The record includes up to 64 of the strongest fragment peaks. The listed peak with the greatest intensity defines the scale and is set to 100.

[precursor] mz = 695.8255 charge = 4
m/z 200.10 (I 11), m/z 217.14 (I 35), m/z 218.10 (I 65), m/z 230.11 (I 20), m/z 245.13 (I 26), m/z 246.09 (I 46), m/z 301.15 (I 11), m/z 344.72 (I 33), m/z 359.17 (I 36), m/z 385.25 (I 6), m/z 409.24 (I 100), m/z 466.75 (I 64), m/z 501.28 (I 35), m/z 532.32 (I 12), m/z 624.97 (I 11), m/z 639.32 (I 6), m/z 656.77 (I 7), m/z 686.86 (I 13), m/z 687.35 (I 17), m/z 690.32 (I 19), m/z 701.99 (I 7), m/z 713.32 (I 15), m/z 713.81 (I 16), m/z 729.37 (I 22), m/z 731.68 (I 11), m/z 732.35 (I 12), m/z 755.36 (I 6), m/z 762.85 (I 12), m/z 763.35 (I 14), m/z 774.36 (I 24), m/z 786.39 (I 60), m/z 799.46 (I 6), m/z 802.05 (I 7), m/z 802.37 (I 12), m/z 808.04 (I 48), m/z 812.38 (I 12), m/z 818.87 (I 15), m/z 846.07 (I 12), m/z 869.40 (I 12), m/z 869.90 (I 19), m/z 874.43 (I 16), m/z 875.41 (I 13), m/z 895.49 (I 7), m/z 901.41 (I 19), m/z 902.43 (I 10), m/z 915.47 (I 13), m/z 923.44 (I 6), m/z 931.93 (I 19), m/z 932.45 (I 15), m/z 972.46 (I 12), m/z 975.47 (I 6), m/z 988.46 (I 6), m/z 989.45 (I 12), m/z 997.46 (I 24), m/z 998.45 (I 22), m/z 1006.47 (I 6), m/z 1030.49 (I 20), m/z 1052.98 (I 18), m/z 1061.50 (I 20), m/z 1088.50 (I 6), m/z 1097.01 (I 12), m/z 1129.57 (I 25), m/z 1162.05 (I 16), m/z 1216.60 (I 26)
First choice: NMITGAAQMDGAILVVNAADGPMPQTR, carrying a calcium ion in place of two protons (+37.947 Da) at an undetermined site
Probability correct: 0.40
Observed mass: 2779.273 Da
Interpreted peaks: {"200.10": "int GAA", "218.10": "a2", "230.11": "int TGA", "246.09": "b2", "301.15": "int TGAA", "359.17": "b3", "501.28": "y4", "729.37": "y6", "786.39": "y7", "901.41": "y8", "923.44": "y18-NH3^2", "931.93": "y18^2", "972.46": "y9", "988.46": "y19-H2O^2", "997.46": "y19^2", "1052.98": "y20-NH3^2", "1061.50": "y20^2", "1088.50": "y21-NH3^2", "1097.01": "y21^2"}

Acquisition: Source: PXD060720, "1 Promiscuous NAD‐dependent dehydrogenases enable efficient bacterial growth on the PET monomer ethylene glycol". Sample source (organism): Paracoccus denitrificans SD1. Sample details: material: cells. Cleaved with trypsin. Spectra were recorded on Orbitrap Exploris 480 using HCD fragmentation.